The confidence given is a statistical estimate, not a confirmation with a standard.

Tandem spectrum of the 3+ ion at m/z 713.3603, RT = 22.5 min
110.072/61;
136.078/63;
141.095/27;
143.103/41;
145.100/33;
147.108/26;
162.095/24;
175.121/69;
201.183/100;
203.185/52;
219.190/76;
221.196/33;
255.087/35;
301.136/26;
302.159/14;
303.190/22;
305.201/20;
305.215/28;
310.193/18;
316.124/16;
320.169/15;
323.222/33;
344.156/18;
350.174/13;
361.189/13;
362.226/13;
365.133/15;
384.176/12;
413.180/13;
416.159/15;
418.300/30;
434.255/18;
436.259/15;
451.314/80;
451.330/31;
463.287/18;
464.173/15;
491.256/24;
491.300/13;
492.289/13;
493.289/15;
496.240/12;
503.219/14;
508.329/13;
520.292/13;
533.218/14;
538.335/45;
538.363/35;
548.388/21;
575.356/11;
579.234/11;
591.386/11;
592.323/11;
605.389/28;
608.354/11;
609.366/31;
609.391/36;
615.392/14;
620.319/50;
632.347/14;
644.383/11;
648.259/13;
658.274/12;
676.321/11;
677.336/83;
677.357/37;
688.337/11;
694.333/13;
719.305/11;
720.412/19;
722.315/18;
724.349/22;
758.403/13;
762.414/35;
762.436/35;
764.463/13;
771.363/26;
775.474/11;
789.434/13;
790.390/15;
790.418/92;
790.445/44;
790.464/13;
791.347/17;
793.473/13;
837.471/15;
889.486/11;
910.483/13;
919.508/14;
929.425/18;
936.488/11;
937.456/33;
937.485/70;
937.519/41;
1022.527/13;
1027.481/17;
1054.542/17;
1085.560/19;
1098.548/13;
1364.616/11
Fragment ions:
ion	m/z
y1 +K(itraq8)	451.314
y3 +AS	609.391
y3²⁺	305.201
y8	1054.542
b3 +(itraq8)-GEE	620.319
b4 +G	677.336
b5 +I	790.418
b6 +F	937.485
y3-H2O	591.386
y4-H2O	720.412
a2	463.287
a3	592.323
Best candidate: (itraq8)-GEEGIFFGGSDEASK(itraq8)
Posterior probability: 99%
Elemental formula: C80[13C]14H144N22[15N]2O32
Intensity explained: 20%
Bonds covered: 7 of 14
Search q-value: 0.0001
From protein: AIG1-type G domain-containing protein (Ahy_B03g063372, A0A444ZX02)
Organism: Arachis hypogaea
Order not shown by the fragments: G1-E3, G8-E12, A13-S14

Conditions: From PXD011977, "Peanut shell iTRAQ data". The analysed material came from Arachis hypogaea. Digestion of the proteins employed trypsin. Spectra from TripleTOF 5600.